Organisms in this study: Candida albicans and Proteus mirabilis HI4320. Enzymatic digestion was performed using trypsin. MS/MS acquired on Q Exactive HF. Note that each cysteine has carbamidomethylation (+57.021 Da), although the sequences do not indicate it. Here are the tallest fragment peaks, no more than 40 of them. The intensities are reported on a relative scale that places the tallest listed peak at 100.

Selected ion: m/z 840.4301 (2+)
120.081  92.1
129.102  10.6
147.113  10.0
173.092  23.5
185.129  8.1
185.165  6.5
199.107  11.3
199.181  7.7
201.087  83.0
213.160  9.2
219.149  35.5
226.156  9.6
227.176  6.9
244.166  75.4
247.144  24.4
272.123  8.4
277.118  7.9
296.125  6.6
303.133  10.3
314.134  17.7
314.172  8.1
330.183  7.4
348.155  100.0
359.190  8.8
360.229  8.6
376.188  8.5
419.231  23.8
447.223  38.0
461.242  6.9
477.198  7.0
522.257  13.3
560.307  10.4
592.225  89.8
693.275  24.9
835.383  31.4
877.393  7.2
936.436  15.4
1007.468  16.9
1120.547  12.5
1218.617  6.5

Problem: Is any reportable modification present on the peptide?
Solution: No, there is none to report.

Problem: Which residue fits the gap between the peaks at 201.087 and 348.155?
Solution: A difference of 147.068 is observed; it matches phenylalanine (F), residue mass 147.068.

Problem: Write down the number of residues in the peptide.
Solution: The peptide is 15 residues long.

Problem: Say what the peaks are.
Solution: 348.155 [b3]; 120.081 [imm F]; 592.225 [PTDYD internal]; 201.087 [b2]; 244.166 [y2]; 447.223 [b4]; 219.149 [FV-28 internal]; 835.383 [y7]; 247.144 [FV internal]; 419.231 [a4]; 173.092 [a2]; 314.134 [PTD internal]; 1007.468 [y9]; 936.436 [y8]; 522.257 [y4]; 1120.547 [y10]; 199.107 [TP internal]; 129.102 [y1-18]; 560.307 [b5]; 147.113 [y1]; 226.156 [y2-18]; 213.160 [VI internal]; 359.190 [y3]; 360.229 [FVI internal]; 376.188 [EFV internal]; 185.129 [IA internal]; 277.118 [EF internal]; 199.181 [II-28 internal]; 477.198 [PTDY internal]; 227.176 [II internal]; 296.125 [PTD-18 internal]; 185.165 [VI-28 internal]

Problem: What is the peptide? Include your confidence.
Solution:
- AEFVIIATPTDYDPK (high, 99%)